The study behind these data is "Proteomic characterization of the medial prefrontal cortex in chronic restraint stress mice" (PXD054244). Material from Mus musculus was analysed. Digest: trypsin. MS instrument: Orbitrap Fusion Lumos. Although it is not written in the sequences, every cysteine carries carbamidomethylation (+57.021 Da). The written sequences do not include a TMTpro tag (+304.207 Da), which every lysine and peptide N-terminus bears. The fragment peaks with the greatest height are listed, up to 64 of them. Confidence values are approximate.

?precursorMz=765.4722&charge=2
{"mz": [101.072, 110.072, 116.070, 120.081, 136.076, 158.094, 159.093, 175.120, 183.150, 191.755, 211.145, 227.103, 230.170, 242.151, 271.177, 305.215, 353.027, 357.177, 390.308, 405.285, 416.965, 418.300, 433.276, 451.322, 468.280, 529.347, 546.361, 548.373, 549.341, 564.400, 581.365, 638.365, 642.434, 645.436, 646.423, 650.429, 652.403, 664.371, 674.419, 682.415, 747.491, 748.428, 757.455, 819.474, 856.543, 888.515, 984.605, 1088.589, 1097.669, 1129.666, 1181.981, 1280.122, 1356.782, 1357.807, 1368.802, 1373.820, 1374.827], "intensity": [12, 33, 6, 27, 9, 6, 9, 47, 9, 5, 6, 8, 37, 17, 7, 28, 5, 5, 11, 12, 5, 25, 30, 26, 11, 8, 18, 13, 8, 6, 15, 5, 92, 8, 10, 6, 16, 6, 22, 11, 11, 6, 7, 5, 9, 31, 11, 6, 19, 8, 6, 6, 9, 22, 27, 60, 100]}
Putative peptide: QLQVDLQILR 99%
Mods: only the fixed ones
Molecular formula: C62[13C]7H121N17[15N]2O19
Calculated monoisotopic mass: 1528.9262 Da
Precursor error: +2.4 ppm
Share of listed intensity explained: 37%
Backbone bonds with an ion: 8 of 9
Source protein: Microtubule-actin cross-linking factor 1, isoforms 1/2/3/4 (Macf1, Q9QXZ0)
Residues: 486-495
Precursor neutral mass: 1528.930 Da
Residues whose order the peaks leave open: none
Assigned peaks: y5 (642.43), y1 (175.12), b5 (888.52), b1 (433.28), whole tag (305.22), b3 (674.42), y9 (1097.67), b2 (546.36), imm Q (101.07), a1 (405.29), a3 (646.42), b7 (1129.67), y9^2 (549.34), y4 (529.35), y6 (757.46), y2-NH3 (271.18), y1-NH3 (158.09), int. DLQ (357.18)